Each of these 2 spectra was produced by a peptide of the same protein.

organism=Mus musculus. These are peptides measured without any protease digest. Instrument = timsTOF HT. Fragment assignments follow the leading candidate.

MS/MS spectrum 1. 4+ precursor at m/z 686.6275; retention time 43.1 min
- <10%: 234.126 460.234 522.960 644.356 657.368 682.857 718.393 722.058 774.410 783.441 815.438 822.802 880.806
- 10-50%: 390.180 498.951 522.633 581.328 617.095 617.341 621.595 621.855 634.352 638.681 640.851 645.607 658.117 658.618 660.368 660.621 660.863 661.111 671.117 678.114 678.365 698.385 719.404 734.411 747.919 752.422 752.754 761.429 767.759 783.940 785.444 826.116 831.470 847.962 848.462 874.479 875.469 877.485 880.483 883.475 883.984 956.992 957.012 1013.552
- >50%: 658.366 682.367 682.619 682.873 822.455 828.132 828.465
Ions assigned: 234.126 a2; 390.180 b3; 498.951 y13^3+; 522.633 y14^3+; 581.328 y5; 634.352 y11^2+; 658.117 y23^4+; 682.367 p-NH3^4+; 682.619 p-NH3^4+ isotope; 682.873 p-NH3^4+ 2nd isotope; 698.385 y12^2+; 718.393 b6; 747.919 y13^2+; 752.422 y20^3+; 752.754 y20^3+ isotope; 783.441 y14^2+; 785.444 y21^3+; 822.455 b22^3+; 828.132 y22^3+; 828.465 y22^3+ isotope; 831.470 b7; 847.962 y15^2+; 848.462 y15^2+ isotope; 874.479 y16-H2O^2+; 883.475 y16^2+; 883.984 y16^2+ isotope; 957.012 y17^2+; 1013.552 y18^2+
What it could be: {"NFQVTKLFAEAVQKSRTVDSKSLF": "99%"}

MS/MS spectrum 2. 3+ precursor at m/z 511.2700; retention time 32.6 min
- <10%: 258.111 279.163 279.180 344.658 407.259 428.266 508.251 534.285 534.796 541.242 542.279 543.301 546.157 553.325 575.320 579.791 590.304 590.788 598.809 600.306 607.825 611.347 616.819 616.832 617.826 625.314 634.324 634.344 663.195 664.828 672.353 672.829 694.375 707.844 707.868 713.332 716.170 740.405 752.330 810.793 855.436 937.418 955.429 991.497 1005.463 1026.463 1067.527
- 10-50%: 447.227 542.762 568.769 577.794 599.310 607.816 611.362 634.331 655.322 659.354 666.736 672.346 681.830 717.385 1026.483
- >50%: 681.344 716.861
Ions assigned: 407.259 y3; 508.251 internal EQLH; 607.816 y10-H2O^2+; 611.362 y5; 616.819 y10^2+; 672.346 y11-H2O^2+; 672.829 y11-NH3^2+; 681.344 y11^2+; 707.868 y12-H2O^2+; 716.861 y12^2+; 740.405 y6; 991.497 y8
What it could be: {"VAEQLHNEGFKLF": "99%"}

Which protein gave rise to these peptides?
Carbamoyl-phosphate synthase [ammonia], mitochondrial (Cps1, Q8C196).

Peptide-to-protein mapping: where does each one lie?
VAEQLHNEGFKLF (1377-1389), NFQVTKLFAEAVQKSRTVDSKSLF (1466-1489).

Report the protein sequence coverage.
2% (37 of 1500 residues).